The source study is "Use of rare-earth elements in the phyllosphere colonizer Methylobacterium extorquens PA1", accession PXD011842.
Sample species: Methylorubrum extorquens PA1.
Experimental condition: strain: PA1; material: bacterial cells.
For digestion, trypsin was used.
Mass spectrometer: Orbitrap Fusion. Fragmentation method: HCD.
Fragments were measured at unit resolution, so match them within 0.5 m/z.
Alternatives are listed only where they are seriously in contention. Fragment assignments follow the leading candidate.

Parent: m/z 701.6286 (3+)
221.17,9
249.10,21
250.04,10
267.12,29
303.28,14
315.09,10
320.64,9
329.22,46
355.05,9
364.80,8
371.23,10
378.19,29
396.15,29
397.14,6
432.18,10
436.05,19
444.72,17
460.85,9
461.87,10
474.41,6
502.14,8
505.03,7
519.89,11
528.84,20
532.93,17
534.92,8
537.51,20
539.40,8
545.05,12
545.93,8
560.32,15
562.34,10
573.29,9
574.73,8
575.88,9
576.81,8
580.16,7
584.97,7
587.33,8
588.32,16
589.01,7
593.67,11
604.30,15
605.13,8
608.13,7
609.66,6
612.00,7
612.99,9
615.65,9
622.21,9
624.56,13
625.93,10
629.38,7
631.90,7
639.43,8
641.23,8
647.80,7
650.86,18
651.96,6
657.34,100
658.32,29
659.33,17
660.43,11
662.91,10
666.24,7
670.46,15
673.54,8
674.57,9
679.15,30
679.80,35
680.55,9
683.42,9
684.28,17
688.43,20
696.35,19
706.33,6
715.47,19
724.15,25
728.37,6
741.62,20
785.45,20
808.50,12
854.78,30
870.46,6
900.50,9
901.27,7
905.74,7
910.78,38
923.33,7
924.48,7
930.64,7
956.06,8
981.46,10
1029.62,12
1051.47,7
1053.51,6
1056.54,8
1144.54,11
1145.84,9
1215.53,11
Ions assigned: 657.34 (y5+) | 329.22 (y5++) | 378.19 (b3-H2O+) | 396.15 (b3+) | 267.12 (b2+) | 658.32 (y5+ isotope) | 724.15 (b13++) | 249.10 (b2-H2O+) | 688.43 (b12++) | 785.45 (y7+) | 741.62 (y13++) | 444.72 (b7++) | 560.32 (y4+) | 604.30 (b5-H2O+) | 303.28 (y2+) | 1029.62 (y9+) | 1215.53 (y11+) | 1144.54 (y10+) | 432.18 (y3+) | 622.21 (b5+) | 900.50 (y8+) | 364.80 (y6++) | 956.06 (b17-H2O++) | 605.13 (b5-H2O+ isotope) | 608.13 (y11++) | 728.37 (y6+) | 870.46 (b7-H2O+) | 397.14 (b3+ isotope)
Proposed sequence: EHEPEHEADEDGAPQEQR - 0.99
Calculated mass: 2101.8573 Da
Share of listed intensity explained: 40%
Backbone bonds with an ion: 13 of 17
Source protein: GTPase Era (era, A0A1P8QUH7)
Species: Methylorubrum extorquens
Observed mass: 2101.864 Da